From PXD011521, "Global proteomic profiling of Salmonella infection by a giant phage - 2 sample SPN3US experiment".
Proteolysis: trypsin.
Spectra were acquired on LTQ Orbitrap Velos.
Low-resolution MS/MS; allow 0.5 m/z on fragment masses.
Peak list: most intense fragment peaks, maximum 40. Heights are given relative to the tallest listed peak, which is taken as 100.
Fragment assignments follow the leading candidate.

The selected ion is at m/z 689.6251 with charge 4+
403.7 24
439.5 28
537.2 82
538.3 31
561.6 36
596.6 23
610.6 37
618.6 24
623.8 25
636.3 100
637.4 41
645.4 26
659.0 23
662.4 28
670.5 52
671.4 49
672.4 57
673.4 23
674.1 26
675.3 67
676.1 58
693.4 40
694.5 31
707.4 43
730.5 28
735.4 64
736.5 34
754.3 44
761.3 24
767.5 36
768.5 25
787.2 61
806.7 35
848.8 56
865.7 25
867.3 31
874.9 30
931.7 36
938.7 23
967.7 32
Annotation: nothing assigned
Putative peptide: no reliable match
Precursor neutral mass: 2754.471 Da